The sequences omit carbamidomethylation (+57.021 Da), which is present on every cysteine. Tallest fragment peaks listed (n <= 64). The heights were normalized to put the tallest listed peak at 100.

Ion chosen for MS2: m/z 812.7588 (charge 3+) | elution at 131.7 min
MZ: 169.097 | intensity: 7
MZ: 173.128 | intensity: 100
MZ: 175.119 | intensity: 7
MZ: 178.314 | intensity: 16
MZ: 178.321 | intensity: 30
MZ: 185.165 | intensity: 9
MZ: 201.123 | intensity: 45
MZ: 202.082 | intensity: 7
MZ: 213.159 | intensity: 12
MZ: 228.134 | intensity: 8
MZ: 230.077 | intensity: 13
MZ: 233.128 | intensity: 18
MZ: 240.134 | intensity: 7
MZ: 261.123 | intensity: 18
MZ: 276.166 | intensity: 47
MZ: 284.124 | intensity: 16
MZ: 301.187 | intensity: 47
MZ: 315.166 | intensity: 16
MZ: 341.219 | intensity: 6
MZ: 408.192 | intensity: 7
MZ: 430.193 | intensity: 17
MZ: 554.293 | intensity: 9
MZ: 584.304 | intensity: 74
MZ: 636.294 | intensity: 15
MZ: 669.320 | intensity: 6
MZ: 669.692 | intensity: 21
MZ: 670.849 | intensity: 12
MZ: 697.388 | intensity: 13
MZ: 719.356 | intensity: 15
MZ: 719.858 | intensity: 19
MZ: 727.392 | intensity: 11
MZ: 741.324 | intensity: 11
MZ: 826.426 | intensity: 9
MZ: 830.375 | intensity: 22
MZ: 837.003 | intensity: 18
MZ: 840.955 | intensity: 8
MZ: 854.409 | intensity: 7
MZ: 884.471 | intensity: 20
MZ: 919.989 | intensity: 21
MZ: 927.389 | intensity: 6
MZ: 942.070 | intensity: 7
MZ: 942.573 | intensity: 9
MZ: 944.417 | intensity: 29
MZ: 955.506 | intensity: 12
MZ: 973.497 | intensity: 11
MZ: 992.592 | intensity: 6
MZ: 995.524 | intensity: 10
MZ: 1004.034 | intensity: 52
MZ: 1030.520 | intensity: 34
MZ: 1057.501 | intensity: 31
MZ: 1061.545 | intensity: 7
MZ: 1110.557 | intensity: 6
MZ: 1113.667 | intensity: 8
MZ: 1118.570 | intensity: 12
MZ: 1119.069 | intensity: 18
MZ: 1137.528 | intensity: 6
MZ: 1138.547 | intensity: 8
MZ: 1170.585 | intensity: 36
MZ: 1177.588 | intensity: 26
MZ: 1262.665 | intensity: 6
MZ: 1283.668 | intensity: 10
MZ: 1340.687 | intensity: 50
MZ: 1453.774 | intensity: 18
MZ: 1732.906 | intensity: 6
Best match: TVNDPAASNLLGILLNGHGSTDTR, probability 99%
Modified residues: none
Elemental formula: C102H170N32O37
Monoisotopic mass: 2435.2405 Da
Error: +5.8 ppm
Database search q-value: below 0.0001
Measured neutral mass: 2435.255 Da
Stretches of unproven order: T1-V2, N9-L10, G17-H18, G19-D22
Ions assigned:
internal PA: 169.097
a(2): 173.128
y(1): 175.119
b(2): 201.123
internal SN: 202.082
internal NL: 228.134
internal ND: 230.077
internal PAA: 240.134
y(2): 276.166
internal DPA: 284.124
b(3): 315.166
internal NLL: 341.219
b(4): 430.193
internal PAASNL: 554.293
y(6): 636.294
b(7): 669.320
y(13)++: 670.849
y(14)++: 727.392
y(8): 830.375
y(16)++: 840.955
y(17)++: 884.471
y(18)++: 919.989
y(9)-NH3: 927.389
y(9): 944.417
y(19)++: 955.506
y(20)-NH3++: 995.524
y(20)++: 1004.034
y(10): 1057.501
y(21)++: 1061.545
y(22)++: 1118.570
y(22)++ isotope: 1119.069
y(11): 1170.585
y(12): 1283.668
y(13): 1340.687
y(14): 1453.774

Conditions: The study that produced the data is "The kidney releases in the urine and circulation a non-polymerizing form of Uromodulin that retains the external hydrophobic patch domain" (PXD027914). Sample conditions: organism: Homo sapiens; method: Orbitrap Fusion Lumos, trypsin digest, EThcD. The proteins were cleaved with trypsin. Peptide fragmentation: HCD.